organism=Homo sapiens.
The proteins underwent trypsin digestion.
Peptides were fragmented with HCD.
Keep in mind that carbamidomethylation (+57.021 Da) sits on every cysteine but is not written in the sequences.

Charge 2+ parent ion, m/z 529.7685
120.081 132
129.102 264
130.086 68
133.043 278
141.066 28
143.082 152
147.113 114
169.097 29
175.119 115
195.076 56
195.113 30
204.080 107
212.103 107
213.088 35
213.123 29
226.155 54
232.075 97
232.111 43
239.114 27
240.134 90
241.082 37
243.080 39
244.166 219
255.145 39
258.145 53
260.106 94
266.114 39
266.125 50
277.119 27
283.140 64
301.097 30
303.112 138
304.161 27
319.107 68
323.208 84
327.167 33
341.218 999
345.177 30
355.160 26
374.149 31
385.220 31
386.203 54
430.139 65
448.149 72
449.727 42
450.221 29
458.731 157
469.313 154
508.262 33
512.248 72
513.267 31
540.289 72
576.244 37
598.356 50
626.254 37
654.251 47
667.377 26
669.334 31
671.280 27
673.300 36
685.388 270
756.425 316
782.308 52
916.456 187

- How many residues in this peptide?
  Number of residues: 9.

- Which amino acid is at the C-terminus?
  K, that is, lysine.

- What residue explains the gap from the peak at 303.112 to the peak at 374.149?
  Between the peaks lies a gap of 71.037, matching alanine (A), for which the residue mass is 71.037.

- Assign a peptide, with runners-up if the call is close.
  [Carbamyl]-VCASEKPPK, 0.99

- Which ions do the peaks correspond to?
  y3 (341.218) | y7 (756.425) | imm(C(cam)) (133.043) | y6 (685.388) | y1-H2O (129.102) | y2 (244.166) | y8 (916.456) | y8^2 (458.731) | y4 (469.313) | b1 (143.082) | b2 (303.112) | y1 (147.113) | CA-CO internal (204.080) | CA internal (232.075) | EK-H2O internal (240.134) | y3-H2O (323.208) | CASE internal (448.149) | CAS internal (319.107) | y1-NH3 (130.086) | y2-H2O (226.155) | EK internal (258.145) | y5 (598.356) | y8-H2O^2 (449.727) | SEK-H2O internal (327.167) | b3 (374.149) | CAS-H2O internal (301.097) | SEK internal (345.177) | PP internal (195.113) | y8-NH3^2 (450.221) | y6-H2O (667.377)